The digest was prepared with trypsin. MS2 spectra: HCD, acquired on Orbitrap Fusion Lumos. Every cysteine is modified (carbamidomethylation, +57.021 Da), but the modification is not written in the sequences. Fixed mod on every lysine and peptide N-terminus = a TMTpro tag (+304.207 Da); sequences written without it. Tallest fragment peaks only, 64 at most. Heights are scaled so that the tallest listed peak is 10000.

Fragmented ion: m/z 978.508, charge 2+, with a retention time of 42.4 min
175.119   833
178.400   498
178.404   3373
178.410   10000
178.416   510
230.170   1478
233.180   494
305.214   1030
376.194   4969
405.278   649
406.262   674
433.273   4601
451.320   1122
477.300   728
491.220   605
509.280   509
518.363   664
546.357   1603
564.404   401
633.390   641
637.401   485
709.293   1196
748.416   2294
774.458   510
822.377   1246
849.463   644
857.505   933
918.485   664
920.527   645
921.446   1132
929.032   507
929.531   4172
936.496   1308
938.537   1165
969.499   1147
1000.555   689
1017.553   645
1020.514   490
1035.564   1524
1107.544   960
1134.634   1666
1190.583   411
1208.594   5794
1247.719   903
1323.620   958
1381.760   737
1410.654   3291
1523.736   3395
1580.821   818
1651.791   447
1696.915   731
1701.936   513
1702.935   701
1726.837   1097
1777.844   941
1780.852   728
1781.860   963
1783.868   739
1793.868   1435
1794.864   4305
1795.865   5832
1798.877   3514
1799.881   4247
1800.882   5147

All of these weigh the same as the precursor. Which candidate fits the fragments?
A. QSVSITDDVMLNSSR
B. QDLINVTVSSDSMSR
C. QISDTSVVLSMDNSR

The answer is C, QISDTSVVLSMDNSR. b and y ions matched to peaks: 7 for A, 5 for B and 22 for C.

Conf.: 99%
Peak identities: 175.119 [y1], 305.214 [whole tag], 376.194 [y3], 405.278 [a1], 433.273 [b1], 491.220 [y4], 518.363 [a2], 546.357 [b2], 633.390 [b3], 709.293 [y6], 748.416 [b4], 822.377 [y7], 849.463 [b5], 918.485 [b6-H2O], 921.446 [y8], 936.496 [b6], 969.499 [prec-H2O^2], 1017.553 [b7-H2O], 1020.514 [y9], 1035.564 [b7], 1107.544 [y10], 1134.634 [b8], 1190.583 [y11-H2O], 1208.594 [y11], 1247.719 [b9], 1323.620 [y12], 1410.654 [y13], 1523.736 [y14], 1580.821 [b12]